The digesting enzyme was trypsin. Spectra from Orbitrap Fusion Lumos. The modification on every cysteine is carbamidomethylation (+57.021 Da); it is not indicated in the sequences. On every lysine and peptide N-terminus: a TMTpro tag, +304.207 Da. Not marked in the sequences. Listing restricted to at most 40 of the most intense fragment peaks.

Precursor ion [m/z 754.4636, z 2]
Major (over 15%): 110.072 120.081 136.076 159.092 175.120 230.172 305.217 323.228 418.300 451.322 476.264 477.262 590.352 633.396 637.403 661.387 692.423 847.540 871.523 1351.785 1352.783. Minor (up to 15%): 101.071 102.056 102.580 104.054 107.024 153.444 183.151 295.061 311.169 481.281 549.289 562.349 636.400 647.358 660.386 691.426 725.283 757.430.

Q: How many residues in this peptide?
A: A total of 8 residues.

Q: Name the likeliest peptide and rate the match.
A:
1) GDLAPLWK [98%]

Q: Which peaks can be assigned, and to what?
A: y1 (451.322) | y2 (637.403) | y4 (847.540) | b2 (477.262) | b3 (590.352) | b4 (661.387) | b6 (871.523) | a3 (562.349) | a4 (633.396) | imm(W) (159.092) | tag ion (305.217)

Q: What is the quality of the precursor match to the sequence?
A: The computed m/z is 754.4600; the error is therefore +4.7 ppm.